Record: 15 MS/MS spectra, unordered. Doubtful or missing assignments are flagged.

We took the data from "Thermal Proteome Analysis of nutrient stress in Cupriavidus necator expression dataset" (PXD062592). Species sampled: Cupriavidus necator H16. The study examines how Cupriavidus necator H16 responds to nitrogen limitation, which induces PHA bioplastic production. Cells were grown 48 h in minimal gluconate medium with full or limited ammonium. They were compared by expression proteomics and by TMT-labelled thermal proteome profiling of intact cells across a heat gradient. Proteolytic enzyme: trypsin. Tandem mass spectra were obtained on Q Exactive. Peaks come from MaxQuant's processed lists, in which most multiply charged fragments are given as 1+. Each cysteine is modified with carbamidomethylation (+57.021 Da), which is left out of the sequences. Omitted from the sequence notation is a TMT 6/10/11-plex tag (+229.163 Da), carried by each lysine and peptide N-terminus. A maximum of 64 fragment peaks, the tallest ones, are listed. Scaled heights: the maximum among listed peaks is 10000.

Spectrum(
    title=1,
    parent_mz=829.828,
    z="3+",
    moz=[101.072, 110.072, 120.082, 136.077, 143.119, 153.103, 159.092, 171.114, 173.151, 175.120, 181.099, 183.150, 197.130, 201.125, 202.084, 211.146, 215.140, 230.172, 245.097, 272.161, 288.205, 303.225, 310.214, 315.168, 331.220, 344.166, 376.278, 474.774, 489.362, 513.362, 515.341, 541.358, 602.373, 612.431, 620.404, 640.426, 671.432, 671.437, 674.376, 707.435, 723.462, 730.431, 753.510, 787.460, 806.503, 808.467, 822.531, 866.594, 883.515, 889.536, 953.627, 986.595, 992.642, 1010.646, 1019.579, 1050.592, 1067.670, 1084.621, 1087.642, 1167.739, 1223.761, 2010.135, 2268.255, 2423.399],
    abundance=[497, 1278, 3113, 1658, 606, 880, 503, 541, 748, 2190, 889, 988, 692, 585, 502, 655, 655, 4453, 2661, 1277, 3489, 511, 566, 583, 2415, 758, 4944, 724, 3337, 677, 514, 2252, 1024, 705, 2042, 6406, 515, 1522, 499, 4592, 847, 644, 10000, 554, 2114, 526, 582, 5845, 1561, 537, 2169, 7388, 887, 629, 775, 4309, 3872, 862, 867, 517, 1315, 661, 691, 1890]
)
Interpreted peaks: 143.119 internal GL-CO, 171.114 internal GL, 183.150 internal PI-CO, 197.130 internal LT-H2O, 201.125 internal IS, 202.084 internal SGG, 211.146 internal PI, 215.140 internal LT, 230.172 whole tag, 245.097 internal PM[Oxidation], 272.161 internal GLT, 303.225 a1, 310.214 internal PIV, 315.168 internal ISGG, 331.220 b1, 344.166 internal PM[Oxidation]V, 376.278 y1, 489.362 y2, 513.362 a3, 541.358 b3, 612.431 a4, 620.404 y3, 640.426 b4, 707.435 y4, 753.510 b5, 806.503 y5, 866.594 b6, 889.536 y6-CH4SO, 953.627 b7, 986.595 y7-CH4SO, 992.642 b8-H2O, 1010.646 b8, 1050.592 y7, 1067.670 b9, 1087.642 y8-CH4SO, 1223.761 b11
Candidates:
* TPIVLISGGVGLTPM[Oxidation]VSMLK (99%)
Molecular formula: C107[13C]8H201N23[15N]2O30S2; Calculated mass: 2486.4622 Da; Share of listed intensity explained: 73%

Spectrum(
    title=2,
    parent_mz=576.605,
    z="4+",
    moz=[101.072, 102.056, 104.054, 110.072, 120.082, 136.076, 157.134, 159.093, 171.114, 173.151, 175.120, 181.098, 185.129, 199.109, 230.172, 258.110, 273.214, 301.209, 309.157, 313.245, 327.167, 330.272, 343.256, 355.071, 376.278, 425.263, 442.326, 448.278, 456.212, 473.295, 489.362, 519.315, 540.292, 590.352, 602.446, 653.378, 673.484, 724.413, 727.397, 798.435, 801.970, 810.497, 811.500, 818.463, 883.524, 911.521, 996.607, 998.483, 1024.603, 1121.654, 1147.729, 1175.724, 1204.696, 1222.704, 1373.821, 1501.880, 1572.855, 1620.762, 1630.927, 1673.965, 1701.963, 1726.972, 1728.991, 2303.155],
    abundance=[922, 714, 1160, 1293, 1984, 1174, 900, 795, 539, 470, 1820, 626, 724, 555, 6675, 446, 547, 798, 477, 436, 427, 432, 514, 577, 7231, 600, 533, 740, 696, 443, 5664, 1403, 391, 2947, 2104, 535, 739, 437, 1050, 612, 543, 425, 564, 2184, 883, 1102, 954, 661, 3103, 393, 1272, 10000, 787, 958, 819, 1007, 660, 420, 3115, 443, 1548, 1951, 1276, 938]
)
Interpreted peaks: 101.072 Imm-Q, 102.056 Imm-E, 120.082 Imm-F, 157.134 internal AL-CO, 171.114 internal PT-CO, 181.098 internal PT-H2O, 185.129 internal AL, 199.109 internal PT, 230.172 whole tag, 258.110 internal QE, 273.214 a1, 301.209 b1, 309.157 internal PTQ-H2O, 327.167 internal PTQ, 376.278 y1, 448.278 b2, 456.212 internal PTQE, 473.295 internal DK, 489.362 y2, 519.315 b3, 590.352 b4, 602.446 y3, 673.484 y4, 818.463 b6, 1147.729 a7, 1175.724 b7, 1373.821 b9, 1501.880 b10, 1630.927 b11, 1673.965 a12, 1701.963 b12
Candidates:
* AFAALDKPTQEALLK (99%)
Molecular formula: C98[13C]12H182N21[15N]3O28; Calculated mass: 2302.3869 Da; Share of listed intensity explained: 67%

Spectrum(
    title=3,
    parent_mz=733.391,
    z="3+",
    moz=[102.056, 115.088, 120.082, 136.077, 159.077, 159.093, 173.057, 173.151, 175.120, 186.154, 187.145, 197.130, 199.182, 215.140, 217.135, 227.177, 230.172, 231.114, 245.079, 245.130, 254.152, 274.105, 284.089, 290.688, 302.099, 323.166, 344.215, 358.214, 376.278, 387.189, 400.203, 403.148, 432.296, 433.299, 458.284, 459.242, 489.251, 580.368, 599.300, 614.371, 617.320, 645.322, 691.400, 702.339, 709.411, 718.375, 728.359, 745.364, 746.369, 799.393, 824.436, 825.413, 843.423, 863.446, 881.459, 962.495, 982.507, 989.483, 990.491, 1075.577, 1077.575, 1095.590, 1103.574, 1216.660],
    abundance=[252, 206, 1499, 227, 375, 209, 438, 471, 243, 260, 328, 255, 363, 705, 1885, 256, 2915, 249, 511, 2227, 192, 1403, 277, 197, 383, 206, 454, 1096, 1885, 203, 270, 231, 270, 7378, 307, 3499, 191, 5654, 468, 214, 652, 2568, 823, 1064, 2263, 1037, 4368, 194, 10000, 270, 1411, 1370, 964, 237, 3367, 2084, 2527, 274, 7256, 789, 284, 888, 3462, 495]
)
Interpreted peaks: 102.056 Imm-E, 120.082 Imm-F, 159.077 internal TG, 159.093 Imm-W, 173.057 internal GD, 187.145 internal LT-CO, 197.130 internal LT-H2O, 199.182 internal LL-CO, 215.140 internal LT, 217.135 internal PF-CO, 227.177 internal LL, 230.172 whole tag, 245.079 internal DE, 245.130 internal PF, 274.105 internal TGD, 284.089 internal GDE-H2O, 290.688 y3++, 302.099 internal GDE, 344.215 b1, 358.214 internal PFL, 376.278 y1, 387.189 internal LTGD, 403.148 internal TGDE, 433.299 y2, 459.242 b2, 580.368 y3, 645.322 b3, 691.400 y4-H2O, 709.411 y4, 718.375 a4, 728.359 b4-H2O, 746.369 b4, 824.436 y5, 825.413 b5-H2O, 843.423 b5, 863.446 y6-H2O, 881.459 y6, 962.495 a6, 982.507 y7, 990.491 b6, 1075.577 a7, 1077.575 y8-H2O, 1095.590 y8, 1103.574 b7, 1216.660 b8
Candidates:
* NDWTPFLLTGDEFGK (99%)
Molecular formula: C97[13C]8H154N20[15N]2O29; Calculated mass: 2197.1461 Da; Share of listed intensity explained: 93%

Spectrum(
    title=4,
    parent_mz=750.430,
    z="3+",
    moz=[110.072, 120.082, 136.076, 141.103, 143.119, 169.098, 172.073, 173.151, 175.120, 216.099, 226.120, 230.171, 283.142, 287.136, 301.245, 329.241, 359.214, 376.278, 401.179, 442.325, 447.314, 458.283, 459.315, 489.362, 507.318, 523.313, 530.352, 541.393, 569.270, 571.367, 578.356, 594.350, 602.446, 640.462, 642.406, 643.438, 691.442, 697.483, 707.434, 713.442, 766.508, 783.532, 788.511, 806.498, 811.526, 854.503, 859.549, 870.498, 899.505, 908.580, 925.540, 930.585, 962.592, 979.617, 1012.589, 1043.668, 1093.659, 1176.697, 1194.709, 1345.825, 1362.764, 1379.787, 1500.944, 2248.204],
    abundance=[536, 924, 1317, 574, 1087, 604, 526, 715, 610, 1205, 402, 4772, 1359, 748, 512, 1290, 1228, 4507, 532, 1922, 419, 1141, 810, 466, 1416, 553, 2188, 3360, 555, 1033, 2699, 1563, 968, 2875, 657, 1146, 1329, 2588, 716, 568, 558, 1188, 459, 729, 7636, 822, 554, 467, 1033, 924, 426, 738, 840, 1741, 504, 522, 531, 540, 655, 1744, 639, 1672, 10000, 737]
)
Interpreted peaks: 136.076 Imm-Y, 141.103 internal PA-CO, 169.098 internal PA, 172.073 internal GN, 216.099 internal NT, 230.171 whole tag, 283.142 internal NPA, 287.136 internal ANT, 301.245 a1, 329.241 b1, 376.278 y1, 401.179 internal ANTN, 442.325 b2, 459.315 y2-CH4SO, 523.313 y2, 530.352 y3-CH4SO, 541.393 b3, 569.270 internal PANTNA, 594.350 y3, 640.462 b4, 643.438 y4-CH4SO, 697.483 b5, 707.434 y4, 783.532 a6, 806.498 y5-CH4SO, 811.526 b6, 870.498 y5, 908.580 b7, 962.592 b8-NH3, 979.617 b8, 1093.659 b9, 1176.697 b10-H2O, 1194.709 b10, 1362.764 b12-NH3, 1379.787 b12
Candidates:
* VLVVGNPANTNAYIAM[Oxidation]K (99%)
Molecular formula: C95[13C]8H171N23[15N]2O28S; Calculated mass: 2248.2655 Da; Share of listed intensity explained: 61%

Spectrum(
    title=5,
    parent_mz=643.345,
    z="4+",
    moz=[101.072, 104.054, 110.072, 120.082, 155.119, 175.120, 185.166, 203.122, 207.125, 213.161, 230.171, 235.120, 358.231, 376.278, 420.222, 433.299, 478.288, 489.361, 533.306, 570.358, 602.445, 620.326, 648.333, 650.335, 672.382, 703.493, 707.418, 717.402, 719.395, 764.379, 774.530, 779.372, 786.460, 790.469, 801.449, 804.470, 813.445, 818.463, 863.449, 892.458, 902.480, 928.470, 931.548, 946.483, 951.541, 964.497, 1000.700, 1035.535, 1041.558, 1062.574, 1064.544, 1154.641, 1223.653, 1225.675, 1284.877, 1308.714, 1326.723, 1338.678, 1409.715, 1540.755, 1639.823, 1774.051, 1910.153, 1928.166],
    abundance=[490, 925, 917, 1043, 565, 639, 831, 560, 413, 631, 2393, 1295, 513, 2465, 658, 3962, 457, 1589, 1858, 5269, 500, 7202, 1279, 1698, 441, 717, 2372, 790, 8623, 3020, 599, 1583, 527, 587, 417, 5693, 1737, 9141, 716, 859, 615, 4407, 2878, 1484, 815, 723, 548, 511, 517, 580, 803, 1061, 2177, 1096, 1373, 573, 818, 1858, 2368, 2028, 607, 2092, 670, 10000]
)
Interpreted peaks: 101.072 Imm-Q, 104.054 Imm-M, 110.072 Imm-H, 120.082 Imm-F, 185.166 internal VI-CO, 207.125 internal PH-CO, 213.161 internal VI, 230.171 whole tag, 235.120 internal PH, 358.231 b2, 376.278 y1, 433.299 y2, 570.358 y3, 620.326 b4, 707.418 y4, 719.395 b5, 790.469 a6, 804.470 y5, 818.463 b6, 931.548 b7, 951.541 y6, 1062.574 y7-NH3, 1223.653 y9, 1338.678 y10, 1409.715 y11, 1540.755 y12, 1639.823 y13
Candidates:
* GAFDVVIVMADGSQFPHHGK (99%)
Molecular formula: C111[13C]8H182N28[15N]2O31S; Calculated mass: 2569.3517 Da; Share of listed intensity explained: 58%

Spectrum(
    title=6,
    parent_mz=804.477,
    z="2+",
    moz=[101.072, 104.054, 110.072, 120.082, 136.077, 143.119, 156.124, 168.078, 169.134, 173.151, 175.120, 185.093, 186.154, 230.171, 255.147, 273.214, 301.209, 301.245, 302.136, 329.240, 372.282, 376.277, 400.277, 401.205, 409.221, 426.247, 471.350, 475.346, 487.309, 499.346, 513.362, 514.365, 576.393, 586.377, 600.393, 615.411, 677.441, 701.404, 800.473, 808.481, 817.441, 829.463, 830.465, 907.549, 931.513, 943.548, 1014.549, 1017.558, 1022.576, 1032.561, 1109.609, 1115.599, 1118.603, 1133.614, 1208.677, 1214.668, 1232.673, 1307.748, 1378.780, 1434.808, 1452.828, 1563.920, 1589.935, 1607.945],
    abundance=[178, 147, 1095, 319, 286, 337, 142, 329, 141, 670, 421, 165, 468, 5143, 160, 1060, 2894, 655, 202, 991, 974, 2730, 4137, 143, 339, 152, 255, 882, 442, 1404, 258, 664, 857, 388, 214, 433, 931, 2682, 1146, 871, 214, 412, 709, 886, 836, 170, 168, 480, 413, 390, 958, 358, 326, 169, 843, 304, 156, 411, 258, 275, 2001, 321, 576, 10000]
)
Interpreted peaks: 104.054 Imm-M, 230.171 whole tag, 273.214 a1, 301.209 b1, 302.136 internal VSD, 372.282 a2, 376.277 y1, 400.277 b2, 401.205 internal VVSD, 471.350 a3, 475.346 y2, 499.346 b3, 576.393 y3, 586.377 b4, 677.441 y4, 701.404 b5, 800.473 b6, 808.481 y5, 907.549 y6, 931.513 b7, 1014.549 b8-H2O, 1022.576 y7, 1032.561 b8, 1109.609 y8, 1115.599 b9-H2O, 1133.614 b9, 1208.677 y9, 1214.668 b10-H2O, 1232.673 b10, 1307.748 y10, 1607.945 precursor
Candidates:
* AVVSDVMTTVK (99%)
Molecular formula: C65[13C]8H128N14[15N]2O21S; Calculated mass: 1606.9370 Da; Share of listed intensity explained: 75%

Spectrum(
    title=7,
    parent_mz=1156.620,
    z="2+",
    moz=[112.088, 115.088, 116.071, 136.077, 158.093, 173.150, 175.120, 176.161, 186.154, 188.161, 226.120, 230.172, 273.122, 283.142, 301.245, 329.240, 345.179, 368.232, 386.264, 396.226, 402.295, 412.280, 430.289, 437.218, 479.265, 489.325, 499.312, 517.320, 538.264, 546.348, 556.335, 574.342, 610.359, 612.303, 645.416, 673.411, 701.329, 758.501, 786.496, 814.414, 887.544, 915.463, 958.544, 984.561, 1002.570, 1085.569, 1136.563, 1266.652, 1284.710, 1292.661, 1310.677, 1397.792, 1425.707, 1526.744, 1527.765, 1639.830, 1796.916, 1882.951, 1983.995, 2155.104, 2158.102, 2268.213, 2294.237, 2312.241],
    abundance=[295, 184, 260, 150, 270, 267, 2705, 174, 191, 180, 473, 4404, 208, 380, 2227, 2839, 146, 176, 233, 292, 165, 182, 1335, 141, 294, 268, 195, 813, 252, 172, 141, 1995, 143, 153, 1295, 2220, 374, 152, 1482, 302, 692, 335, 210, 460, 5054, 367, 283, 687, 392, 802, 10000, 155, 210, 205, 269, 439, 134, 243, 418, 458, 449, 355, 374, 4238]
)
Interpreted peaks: 112.088 Imm-R-NH3, 136.077 Imm-Y, 158.093 y1-NH3, 175.120 y1, 226.120 internal PQ, 230.172 whole tag, 273.122 y2-NH3, 283.142 internal PQG, 301.245 a1, 329.240 b1, 345.179 internal TSGV, 396.226 internal PQGL, 402.295 a2, 412.280 b2-H2O, 430.289 b2, 437.218 y3, 489.325 a3, 499.312 b3-H2O, 517.320 b3, 538.264 y4, 546.348 a4, 556.335 b4-H2O, 574.342 b4, 610.359 internal PQGLTL, 645.416 a5, 673.411 b5, 701.329 y5, 758.501 a6, 786.496 b6, 814.414 y6, 887.544 b7, 915.463 y7, 984.561 b8-H2O, 1002.570 b8, 1085.569 y9, 1284.710 b11, 1292.661 y11-H2O, 1310.677 y11, 1397.792 b12, 1425.707 y12, 1526.744 y13, 1639.830 y14, 1882.951 y17, 1983.995 y18, 2312.241 precursor
Candidates:
* VTSGVLTDPQGLTLYTFDR (99%)
Molecular formula: C101[13C]4H167N24[15N]O33; Calculated mass: 2311.2263 Da; Share of listed intensity explained: 90%

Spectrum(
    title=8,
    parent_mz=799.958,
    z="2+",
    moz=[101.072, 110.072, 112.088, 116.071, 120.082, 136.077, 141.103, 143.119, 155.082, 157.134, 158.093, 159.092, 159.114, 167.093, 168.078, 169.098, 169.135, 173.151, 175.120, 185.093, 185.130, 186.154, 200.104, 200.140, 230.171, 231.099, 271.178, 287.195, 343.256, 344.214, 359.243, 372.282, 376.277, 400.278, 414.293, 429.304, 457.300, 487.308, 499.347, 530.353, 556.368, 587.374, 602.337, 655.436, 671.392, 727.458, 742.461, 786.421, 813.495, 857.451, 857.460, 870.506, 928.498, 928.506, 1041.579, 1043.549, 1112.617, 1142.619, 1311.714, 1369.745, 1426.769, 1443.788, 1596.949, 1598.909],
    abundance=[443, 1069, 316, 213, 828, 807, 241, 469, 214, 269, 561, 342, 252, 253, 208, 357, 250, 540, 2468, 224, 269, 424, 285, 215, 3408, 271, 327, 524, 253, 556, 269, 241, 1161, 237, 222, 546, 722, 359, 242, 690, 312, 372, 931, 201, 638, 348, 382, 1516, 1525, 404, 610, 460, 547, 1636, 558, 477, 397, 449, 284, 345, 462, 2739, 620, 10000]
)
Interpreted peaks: 101.072 Imm-Q, 112.088 Imm-R-NH3, 158.093 y1-NH3, 175.120 y1, 230.171 whole tag, 271.178 y2-NH3, 287.195 b1, 344.214 b2, 359.243 y3, 429.304 a3, 457.300 b3, 487.308 y4, 556.368 b4, 671.392 b5, 742.461 y7, 786.421 b6, 813.495 y8, 857.460 b7, 928.498 b8, 1041.579 b9, 1043.549 y10, 1112.617 b10, 1142.619 y11, 1311.714 b12, 1598.909 precursor
Candidates:
* GGIVDDAALAQALR (99%)
Molecular formula: C66[13C]4H120N19[15N]O22; Calculated mass: 1597.8991 Da; Share of listed intensity explained: 59%

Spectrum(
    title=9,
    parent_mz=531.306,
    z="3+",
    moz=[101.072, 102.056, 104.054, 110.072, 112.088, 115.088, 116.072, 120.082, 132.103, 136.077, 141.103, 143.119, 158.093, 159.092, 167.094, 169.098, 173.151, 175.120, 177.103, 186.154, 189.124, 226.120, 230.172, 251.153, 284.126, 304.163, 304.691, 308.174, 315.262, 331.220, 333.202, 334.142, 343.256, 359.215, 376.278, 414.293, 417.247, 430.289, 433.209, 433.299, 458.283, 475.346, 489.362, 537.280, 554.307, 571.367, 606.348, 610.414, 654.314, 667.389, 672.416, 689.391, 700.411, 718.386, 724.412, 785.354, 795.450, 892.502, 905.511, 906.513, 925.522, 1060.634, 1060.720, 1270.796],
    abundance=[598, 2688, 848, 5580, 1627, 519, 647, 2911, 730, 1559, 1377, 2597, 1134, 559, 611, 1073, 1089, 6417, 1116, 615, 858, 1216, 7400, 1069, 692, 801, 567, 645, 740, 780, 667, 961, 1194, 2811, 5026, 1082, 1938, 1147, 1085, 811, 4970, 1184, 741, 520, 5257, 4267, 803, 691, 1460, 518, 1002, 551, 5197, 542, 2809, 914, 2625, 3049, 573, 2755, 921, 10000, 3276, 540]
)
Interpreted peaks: 102.056 Imm-E, 110.072 Imm-H, 112.088 Imm-R-NH3, 141.103 internal PA-CO, 158.093 y1-NH3, 169.098 internal PA, 175.120 y1, 226.120 internal PAG, 230.172 whole tag, 251.153 internal IH, 304.163 y2, 308.174 internal GIH, 331.220 a1, 359.215 b1, 417.247 y3, 430.289 a2, 458.283 b2, 537.280 y4-NH3, 554.307 y4, 571.367 b3, 667.389 y5, 672.416 a4, 700.411 b4, 724.412 y6, 795.450 y7, 892.502 y8, 925.522 b7
Candidates:
* EVLEPAGIHLER (99%)
Molecular formula: C68[13C]4H119N18[15N]O21; Calculated mass: 1590.8932 Da; Share of listed intensity explained: 57%

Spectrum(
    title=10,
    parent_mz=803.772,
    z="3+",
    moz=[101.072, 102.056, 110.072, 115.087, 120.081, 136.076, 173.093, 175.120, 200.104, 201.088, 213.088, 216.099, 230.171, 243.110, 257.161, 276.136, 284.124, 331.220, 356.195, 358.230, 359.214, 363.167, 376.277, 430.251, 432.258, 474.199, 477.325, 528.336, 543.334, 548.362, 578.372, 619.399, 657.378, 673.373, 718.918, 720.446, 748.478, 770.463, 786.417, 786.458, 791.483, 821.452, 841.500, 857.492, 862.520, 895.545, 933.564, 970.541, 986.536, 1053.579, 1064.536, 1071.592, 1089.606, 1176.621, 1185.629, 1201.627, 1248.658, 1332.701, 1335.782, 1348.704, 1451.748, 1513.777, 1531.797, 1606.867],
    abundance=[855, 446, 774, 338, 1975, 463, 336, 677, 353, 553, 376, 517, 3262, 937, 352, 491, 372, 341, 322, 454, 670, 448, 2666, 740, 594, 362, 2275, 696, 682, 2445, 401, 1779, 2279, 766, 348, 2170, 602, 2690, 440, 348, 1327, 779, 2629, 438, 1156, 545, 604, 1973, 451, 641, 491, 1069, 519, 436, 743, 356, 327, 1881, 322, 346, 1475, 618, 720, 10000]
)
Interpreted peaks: no assignments
Candidates: unknown

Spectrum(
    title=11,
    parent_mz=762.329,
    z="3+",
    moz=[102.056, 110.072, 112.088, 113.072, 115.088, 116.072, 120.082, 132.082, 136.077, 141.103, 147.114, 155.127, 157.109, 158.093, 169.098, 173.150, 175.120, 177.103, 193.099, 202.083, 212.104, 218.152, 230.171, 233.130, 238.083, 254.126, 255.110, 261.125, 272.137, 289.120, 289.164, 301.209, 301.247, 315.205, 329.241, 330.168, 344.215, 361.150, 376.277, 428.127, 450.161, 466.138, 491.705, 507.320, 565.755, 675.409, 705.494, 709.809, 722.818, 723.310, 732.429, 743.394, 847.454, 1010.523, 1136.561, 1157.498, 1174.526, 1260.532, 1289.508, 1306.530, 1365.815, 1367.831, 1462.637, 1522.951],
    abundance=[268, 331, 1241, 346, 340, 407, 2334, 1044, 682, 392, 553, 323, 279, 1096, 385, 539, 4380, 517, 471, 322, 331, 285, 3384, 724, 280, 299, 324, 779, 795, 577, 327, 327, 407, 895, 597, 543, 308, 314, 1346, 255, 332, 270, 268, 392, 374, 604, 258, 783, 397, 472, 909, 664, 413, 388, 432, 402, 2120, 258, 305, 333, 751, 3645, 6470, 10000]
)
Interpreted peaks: no assignments
Candidates: none found

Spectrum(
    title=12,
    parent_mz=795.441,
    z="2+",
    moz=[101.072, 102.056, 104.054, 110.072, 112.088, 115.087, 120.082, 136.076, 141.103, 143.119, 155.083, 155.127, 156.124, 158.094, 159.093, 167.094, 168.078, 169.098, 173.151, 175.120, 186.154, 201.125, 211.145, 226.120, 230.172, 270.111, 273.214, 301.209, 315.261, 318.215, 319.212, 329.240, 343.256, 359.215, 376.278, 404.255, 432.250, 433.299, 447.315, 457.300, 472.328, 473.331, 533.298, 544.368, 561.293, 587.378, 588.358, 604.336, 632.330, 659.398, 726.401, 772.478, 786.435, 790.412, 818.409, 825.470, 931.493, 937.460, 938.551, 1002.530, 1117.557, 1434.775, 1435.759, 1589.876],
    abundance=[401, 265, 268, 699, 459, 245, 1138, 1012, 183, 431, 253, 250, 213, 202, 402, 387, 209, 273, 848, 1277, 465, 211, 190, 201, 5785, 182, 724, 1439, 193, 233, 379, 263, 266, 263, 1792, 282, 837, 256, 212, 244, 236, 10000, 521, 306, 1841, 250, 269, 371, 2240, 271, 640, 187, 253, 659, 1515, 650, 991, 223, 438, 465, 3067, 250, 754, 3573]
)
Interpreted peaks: 102.056 Imm-E, 104.054 Imm-M, 159.093 Imm-W, 230.172 whole tag, 273.214 a1, 301.209 b1, 376.278 y1, 404.255 a2, 432.250 b2, 473.331 y2, 533.298 a3, 561.293 b3, 588.358 y3, 604.336 a4, 632.330 b4, 659.398 y4, 772.478 y5, 786.435 precursor-H2O++, 790.412 a5, 818.409 b5, 931.493 b6, 1002.530 b7, 1117.557 b8, 1589.876 precursor
Candidates:
* AMEAWLADPK (99%)
Molecular formula: C67[13C]8H118N14[15N]2O19S; Calculated mass: 1588.8689 Da; Share of listed intensity explained: 71%

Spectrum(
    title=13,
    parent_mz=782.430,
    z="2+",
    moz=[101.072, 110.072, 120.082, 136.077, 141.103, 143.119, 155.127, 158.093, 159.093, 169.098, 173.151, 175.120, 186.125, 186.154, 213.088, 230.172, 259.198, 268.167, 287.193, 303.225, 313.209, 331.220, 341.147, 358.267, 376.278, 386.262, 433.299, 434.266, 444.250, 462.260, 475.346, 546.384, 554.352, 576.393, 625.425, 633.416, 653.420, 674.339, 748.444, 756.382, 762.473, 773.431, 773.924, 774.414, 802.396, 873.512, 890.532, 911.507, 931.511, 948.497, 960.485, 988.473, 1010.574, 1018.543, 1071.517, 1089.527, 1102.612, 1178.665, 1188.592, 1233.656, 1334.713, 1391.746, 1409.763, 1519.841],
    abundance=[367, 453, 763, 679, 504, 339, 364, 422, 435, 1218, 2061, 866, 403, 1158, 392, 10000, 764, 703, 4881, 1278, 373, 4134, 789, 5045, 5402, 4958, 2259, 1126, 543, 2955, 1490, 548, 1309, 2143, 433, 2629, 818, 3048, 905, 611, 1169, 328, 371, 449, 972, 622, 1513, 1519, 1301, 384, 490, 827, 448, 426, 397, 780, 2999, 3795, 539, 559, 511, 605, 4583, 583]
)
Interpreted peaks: 101.072 Imm-Q, 159.093 Imm-W, 230.172 whole tag, 303.225 a1, 331.220 b1, 341.147 internal PDQ, 358.267 y1-H2O, 376.278 y1, 434.266 a2, 444.250 b2-H2O, 462.260 b2, 475.346 y2, 576.393 y3, 674.339 b4, 762.473 y4, 773.431 precursor-H2O++, 773.924 precursor-NH3++, 802.396 b5, 873.512 y5-NH3, 890.532 y5, 960.485 a6, 988.473 b6, 1071.517 b7-H2O, 1089.527 b7, 1102.612 y7, 1188.592 b8, 1233.656 y8
Candidates:
* TMPDQWTVK (95%)
Molecular formula: C65[13C]8H116N14[15N]2O19S; Calculated mass: 1562.8532 Da; Share of listed intensity explained: 53%

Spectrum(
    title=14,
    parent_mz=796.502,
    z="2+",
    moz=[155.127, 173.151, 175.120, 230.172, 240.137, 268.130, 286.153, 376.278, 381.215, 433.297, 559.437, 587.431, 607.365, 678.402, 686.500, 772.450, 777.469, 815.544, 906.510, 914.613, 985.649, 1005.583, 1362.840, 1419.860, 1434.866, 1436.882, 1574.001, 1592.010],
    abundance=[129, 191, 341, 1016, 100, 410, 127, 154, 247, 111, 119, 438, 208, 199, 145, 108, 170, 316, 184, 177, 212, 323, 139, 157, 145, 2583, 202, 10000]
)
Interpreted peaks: 230.172 whole tag, 376.278 y1, 433.297 y2, 559.437 a1, 587.431 b1, 607.365 y4, 678.402 y5, 686.500 b2, 777.469 y6, 815.544 b3, 906.510 y7, 914.613 b4, 985.649 b5, 1005.583 y8, 1592.010 precursor
Candidates:
* KVEVASSGK (90%)
Molecular formula: C62[13C]12H129N14[15N]3O20; Calculated mass: 1590.9913 Da; Share of listed intensity explained: 74%

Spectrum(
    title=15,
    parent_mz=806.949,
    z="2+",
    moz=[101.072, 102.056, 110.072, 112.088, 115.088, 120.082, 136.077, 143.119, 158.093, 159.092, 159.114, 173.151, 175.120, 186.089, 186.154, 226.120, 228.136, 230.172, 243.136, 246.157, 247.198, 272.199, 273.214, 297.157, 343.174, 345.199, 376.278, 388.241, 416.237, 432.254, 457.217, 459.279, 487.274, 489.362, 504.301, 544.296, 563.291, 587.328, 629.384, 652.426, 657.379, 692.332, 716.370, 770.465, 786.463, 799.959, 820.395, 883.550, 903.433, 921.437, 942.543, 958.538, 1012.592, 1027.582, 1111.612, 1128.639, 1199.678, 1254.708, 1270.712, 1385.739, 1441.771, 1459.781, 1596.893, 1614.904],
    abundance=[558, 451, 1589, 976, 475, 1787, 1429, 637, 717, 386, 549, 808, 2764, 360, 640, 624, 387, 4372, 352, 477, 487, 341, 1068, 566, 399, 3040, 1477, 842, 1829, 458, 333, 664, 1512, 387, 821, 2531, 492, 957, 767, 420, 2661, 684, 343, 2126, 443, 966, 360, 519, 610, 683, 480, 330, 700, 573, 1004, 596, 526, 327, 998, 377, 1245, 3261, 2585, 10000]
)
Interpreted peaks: no assignments
Candidates: unknown